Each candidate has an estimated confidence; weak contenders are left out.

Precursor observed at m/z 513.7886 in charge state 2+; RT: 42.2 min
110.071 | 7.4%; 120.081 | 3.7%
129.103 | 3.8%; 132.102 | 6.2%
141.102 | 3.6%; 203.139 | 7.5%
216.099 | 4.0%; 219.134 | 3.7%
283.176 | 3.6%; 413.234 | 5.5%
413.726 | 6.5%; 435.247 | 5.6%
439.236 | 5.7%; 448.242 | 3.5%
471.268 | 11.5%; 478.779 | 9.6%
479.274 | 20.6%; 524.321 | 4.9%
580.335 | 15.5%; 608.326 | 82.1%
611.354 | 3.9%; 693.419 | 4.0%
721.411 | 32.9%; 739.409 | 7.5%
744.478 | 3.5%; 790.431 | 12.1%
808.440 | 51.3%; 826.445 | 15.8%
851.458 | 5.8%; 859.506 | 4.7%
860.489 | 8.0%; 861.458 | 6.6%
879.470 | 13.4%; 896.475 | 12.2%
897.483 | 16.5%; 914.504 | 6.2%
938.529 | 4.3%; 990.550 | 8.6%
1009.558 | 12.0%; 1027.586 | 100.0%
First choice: LSRNHLSSI
Confidence: 0.60
Runners-up: RLSNHISSL (0.40)
Precursor neutral mass: 1025.563 Da
Peak labels (first sequence):
110.071 | 7.4% [immonium H]; 120.081 | 3.7% [none]
129.103 | 3.8% [none]; 132.102 | 6.2% [y1]
141.102 | 3.6% [none]; 203.139 | 7.5% [none]
216.099 | 4.0% [none]; 219.134 | 3.7% [y2]
283.176 | 3.6% [none]; 413.234 | 5.5% [none]
413.726 | 6.5% [y7 2+]; 435.247 | 5.6% [none]
439.236 | 5.7% [b8-H2O 2+]; 448.242 | 3.5% [b8 2+]
471.268 | 11.5% [b4]; 478.779 | 9.6% [none]
479.274 | 20.6% [none]; 524.321 | 4.9% [none]
580.335 | 15.5% [a5]; 608.326 | 82.1% [b5]
611.354 | 3.9% [none]; 693.419 | 4.0% [a6]
721.411 | 32.9% [b6]; 739.409 | 7.5% [none]
744.478 | 3.5% [none]; 790.431 | 12.1% [b7-H2O]
808.440 | 51.3% [b7]; 826.445 | 15.8% [y7]
851.458 | 5.8% [none]; 859.506 | 4.7% [none]
860.489 | 8.0% [none]; 861.458 | 6.6% [none]
879.470 | 13.4% [none]; 896.475 | 12.2% [none]
897.483 | 16.5% [none]; 914.504 | 6.2% [none]
938.529 | 4.3% [none]; 990.550 | 8.6% [none]
1009.558 | 12.0% [none]; 1027.586 | 100.0% [none]

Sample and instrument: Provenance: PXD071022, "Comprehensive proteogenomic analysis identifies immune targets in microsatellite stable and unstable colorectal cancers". The biological source of the sample is Homo sapiens. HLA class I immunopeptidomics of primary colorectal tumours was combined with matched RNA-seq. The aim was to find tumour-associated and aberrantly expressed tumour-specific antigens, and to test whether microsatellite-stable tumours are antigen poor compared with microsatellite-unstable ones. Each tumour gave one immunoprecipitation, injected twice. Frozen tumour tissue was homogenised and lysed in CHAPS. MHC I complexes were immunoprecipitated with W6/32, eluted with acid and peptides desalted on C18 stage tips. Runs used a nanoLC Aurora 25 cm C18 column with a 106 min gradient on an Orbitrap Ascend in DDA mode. Digestion: none; peptides measured without protease treatment. Mass spectrometer: Orbitrap Ascend.